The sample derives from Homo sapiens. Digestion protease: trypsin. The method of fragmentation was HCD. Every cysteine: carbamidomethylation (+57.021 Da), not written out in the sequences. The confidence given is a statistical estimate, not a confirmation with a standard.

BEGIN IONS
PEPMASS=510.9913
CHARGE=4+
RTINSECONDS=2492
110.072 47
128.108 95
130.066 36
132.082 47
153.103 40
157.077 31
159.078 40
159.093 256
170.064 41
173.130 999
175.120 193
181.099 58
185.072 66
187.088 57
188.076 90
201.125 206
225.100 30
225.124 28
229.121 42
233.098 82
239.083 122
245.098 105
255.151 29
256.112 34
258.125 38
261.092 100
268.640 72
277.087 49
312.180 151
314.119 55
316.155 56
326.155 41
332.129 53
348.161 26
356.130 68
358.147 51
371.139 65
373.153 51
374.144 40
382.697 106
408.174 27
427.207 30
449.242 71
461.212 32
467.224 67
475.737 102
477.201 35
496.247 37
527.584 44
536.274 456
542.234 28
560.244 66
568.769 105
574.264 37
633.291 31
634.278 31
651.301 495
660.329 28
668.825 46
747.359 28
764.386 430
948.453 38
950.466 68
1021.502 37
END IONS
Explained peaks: 175.120 is y1; 312.180 is y2; 449.242 is y3; 225.124 is y3 2+; 536.274 is y4; 268.640 is y4 2+; 651.301 is y5; 326.155 is y5 2+; 764.386 is y6; 382.697 is y6 2+; 950.466 is y7; 475.737 is y7 2+; 1021.502 is y8; 568.769 is y9 2+; 668.825 is y11 2+; 201.125 is b2; 348.161 is b3; 477.201 is b4; 574.264 is b5; 633.291 is y5-H2O; 634.278 is y5-NH3; 747.359 is y6-NH3; 467.224 is y7-NH3 2+; 173.130 is a2; 225.100 is int(SH); 229.121 is int(LD); 258.125 is int(AW); 277.087 is int(M[Oxidation]E); 316.155 is int(SLD); 358.147 is int(EPM); 373.153 is int(DAW); 110.072 is immonium H; 159.093 is immonium W
Ranking:
#1 SIM[Oxidation]EPMSLDAWLDSHHR (medium, 80%)
#2 SIMEPM[Oxidation]SLDAWLDSHHR (very low, 15%)
Localization is not certain.
Protein match: 3-hydroxyanthranilate 3,4-dioxygenase (HAAO, P46952)
Measured neutral mass: 2039.936 Da